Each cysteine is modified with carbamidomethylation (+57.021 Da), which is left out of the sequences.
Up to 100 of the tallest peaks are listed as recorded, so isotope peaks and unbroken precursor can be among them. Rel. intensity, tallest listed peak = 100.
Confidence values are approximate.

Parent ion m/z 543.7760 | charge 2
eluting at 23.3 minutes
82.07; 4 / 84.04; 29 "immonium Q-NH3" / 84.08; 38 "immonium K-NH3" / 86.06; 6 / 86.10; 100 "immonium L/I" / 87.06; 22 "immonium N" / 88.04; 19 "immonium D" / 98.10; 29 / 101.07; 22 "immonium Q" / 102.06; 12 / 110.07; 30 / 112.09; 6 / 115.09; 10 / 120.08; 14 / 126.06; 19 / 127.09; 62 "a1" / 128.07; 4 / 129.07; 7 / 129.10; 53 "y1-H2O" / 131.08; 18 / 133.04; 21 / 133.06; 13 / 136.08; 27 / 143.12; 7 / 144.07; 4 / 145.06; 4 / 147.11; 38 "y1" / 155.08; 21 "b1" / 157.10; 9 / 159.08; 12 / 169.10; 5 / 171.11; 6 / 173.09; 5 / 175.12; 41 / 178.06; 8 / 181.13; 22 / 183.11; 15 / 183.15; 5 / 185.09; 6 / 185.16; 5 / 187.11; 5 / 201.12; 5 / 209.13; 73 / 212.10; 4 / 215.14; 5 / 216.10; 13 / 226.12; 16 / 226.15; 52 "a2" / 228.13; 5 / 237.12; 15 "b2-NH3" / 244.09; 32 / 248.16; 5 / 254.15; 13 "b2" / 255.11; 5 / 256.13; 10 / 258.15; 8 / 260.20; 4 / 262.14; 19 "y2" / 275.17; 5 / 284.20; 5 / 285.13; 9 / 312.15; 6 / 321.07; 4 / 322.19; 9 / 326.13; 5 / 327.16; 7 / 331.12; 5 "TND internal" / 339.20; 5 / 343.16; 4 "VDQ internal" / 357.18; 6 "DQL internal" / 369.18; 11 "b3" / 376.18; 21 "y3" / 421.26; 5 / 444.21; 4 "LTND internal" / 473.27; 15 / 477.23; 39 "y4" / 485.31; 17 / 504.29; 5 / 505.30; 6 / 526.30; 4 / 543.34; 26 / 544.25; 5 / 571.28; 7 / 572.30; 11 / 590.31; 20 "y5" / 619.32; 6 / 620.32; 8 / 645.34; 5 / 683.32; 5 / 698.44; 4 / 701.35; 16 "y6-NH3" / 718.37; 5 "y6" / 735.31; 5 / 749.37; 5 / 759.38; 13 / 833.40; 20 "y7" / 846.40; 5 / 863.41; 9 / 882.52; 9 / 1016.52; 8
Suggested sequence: (+26)-QVDQLTNDK, probability 90%
Modified residues: an acetaldehyde adduct on the N-terminus
Calculated monoisotopic mass: 1085.5353 Da
Precursor error: +2.0 ppm
Bond coverage: 8 of 8
Observed mass: 1085.537 Da

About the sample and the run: Source species: Canis lupus familiaris. Peptides were generated by digestion with trypsin. Acquisition was done on Q Exactive Plus.